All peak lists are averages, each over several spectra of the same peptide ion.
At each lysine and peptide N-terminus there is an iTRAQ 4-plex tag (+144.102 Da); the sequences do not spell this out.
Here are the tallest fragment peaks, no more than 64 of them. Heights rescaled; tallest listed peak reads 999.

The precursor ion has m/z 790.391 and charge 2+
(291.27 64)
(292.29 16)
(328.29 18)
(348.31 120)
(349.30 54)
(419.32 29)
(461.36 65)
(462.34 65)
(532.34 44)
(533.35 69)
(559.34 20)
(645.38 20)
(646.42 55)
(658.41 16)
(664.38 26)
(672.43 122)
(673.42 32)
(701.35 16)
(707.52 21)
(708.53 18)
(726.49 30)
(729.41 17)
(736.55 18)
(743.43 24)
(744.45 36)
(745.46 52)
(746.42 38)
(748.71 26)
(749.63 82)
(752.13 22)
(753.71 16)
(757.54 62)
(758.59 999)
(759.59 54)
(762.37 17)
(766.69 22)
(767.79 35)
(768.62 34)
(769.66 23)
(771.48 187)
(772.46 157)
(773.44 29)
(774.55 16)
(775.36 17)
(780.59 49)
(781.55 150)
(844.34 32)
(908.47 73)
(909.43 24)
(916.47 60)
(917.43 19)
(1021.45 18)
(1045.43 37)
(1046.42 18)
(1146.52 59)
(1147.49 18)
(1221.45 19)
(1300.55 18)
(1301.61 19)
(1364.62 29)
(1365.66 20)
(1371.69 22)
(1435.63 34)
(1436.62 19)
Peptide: AAM[+15.9949]TEEDLAELAR
Probability: 0.99
Modifications: oxidation on M3 | Intensity explained: 22% | Cleavages seen: 6 of 12 | From protein: Presequence protease 1, chloroplastic/mitochondrial (PREP1, Q9LJL3) | Residues: 589-601 | Residues the ladder does not order: A2-M3, E6-D7, A9-R13
Interpreted peaks: 559.34 (y(5)), 646.42 (b(5)-H2O), 664.38 (b(5)), 672.43 (y(6)), 673.42 (y(6) isotope), 775.36 (b(6)-H2O), 781.55 (parent-H2O 2+), 908.47 (b(7)), 909.43 (b(7) isotope), 916.47 (y(8)), 917.43 (y(8) isotope), 1021.45 (b(8)), 1045.43 (y(9)), 1046.42 (y(9) isotope), 1146.52 (y(10)), 1147.49 (y(10) isotope), 1364.62 (y(12)), 1365.66 (y(12) isotope)

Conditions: Sampled organism(s): Arabidopsis thaliana. Frag. method: CID. Fragment tolerance: 0.5 m/z.